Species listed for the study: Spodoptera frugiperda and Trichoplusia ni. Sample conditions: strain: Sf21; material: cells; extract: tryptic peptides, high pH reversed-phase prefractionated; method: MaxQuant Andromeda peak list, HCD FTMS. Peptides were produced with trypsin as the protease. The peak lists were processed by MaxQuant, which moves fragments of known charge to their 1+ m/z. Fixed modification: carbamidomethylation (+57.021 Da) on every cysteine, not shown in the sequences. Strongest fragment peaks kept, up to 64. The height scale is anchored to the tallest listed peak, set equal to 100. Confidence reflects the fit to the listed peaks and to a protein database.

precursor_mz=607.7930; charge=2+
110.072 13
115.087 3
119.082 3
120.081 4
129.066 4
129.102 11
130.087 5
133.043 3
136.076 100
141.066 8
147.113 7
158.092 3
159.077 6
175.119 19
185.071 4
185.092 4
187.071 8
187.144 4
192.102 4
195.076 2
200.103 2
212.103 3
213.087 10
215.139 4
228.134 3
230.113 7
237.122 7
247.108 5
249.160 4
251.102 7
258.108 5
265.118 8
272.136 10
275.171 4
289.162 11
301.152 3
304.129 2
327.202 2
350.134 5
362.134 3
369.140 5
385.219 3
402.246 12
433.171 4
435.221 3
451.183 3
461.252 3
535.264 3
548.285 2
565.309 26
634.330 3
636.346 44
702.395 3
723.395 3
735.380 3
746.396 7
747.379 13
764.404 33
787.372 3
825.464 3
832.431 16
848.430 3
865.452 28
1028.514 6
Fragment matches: {"136.076": "immonium Y", "158.092": "y_1-NH3", "159.077": "a_2", "175.119": "y_1", "187.071": "b_2", "200.103": "internal-QA", "212.103": "internal-TQ-H2O", "228.134": "internal-IN", "230.113": "internal-TQ", "237.122": "internal-YT-CO", "247.108": "internal-YT-H2O", "265.118": "internal-YT", "272.136": "y_2-NH3", "289.162": "y_2", "301.152": "internal-TQA", "350.134": "b_3", "385.219": "y_3-NH3", "402.246": "y_3", "433.171": "b_4-H2O", "451.183": "b_4", "548.285": "y_4-NH3", "565.309": "y_4", "636.346": "y_5", "747.379": "y_6-NH3", "764.404": "y_6", "848.430": "y_7-NH3", "865.452": "y_7", "1028.514": "y_8"}
Top hit: ADYTQAYINR, 0.99
Modified residues: none; Elemental formula: C53H79N15O18; Calculated monoisotopic mass: 1213.5728 Da; Precursor mass error: -1.1 ppm; Matched intensity: 68%; Backbone bonds with an ion: 8 of 9; Order not shown by the fragments: A1-D2